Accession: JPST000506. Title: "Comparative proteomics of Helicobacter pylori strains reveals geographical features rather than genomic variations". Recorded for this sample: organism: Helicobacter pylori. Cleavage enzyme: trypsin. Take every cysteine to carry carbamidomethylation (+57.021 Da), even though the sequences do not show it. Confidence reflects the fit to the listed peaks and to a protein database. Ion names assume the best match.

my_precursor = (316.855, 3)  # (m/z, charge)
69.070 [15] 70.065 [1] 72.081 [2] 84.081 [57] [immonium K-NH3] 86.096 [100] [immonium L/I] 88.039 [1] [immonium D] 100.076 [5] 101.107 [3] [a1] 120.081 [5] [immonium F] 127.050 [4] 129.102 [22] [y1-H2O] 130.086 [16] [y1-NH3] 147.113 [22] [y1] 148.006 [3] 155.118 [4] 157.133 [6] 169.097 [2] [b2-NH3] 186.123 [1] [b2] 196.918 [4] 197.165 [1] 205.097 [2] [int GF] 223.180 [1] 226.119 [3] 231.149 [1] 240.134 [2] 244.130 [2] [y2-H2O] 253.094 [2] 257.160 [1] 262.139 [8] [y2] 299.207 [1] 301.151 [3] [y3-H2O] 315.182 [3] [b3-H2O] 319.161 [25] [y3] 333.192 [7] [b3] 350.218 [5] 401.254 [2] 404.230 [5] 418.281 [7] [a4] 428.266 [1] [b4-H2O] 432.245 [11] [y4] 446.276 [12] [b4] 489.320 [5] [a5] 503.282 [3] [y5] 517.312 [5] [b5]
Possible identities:
- KGFIAIGDK, 0.99
Chemical formula: C44H73N11O12
Matched intensity: 83%
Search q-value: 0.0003
Observed mass: 947.543 Da